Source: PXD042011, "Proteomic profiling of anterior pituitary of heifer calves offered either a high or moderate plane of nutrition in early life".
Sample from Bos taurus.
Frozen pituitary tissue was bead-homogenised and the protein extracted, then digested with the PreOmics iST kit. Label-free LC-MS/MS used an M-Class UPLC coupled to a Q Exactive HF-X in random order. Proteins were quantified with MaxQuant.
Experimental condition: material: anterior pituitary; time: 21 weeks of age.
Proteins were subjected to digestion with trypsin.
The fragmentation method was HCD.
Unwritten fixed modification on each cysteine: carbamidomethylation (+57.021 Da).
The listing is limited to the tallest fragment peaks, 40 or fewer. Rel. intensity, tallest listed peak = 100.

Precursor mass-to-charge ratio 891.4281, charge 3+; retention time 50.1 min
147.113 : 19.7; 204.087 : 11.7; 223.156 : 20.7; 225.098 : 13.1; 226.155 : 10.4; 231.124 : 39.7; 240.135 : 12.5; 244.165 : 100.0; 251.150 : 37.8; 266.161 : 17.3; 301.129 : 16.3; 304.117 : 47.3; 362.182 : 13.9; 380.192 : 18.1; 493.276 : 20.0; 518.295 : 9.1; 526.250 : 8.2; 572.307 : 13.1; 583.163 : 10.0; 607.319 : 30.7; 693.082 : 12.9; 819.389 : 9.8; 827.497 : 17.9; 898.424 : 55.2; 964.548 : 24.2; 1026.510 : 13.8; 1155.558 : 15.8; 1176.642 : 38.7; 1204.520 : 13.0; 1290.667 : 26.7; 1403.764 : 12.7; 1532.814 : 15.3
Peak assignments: y1 +K at 147.113, y2 +P at 244.165, y5 +QAE at 572.307, y8 +PND at 898.424, y9 +K at 1026.510, y10 +E at 1155.558, b2 +KH at 266.161, y2-H2O at 226.155
Call: KHSSYEDELSEVLEKPNDQAEPK
Estimated confidence: probable
PTMs: none
Formula: C114H178N30O44
Calculated mass: 2671.2613 Da
Precursor error: +0.4 ppm
Intensity explained: 34%
Cleavages seen: 7 of 22
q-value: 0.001
Precursor neutral mass: 2671.262 Da
Order not fixed by the main ion series: K1-H2, S3-L13, P16-D18, Q19-E21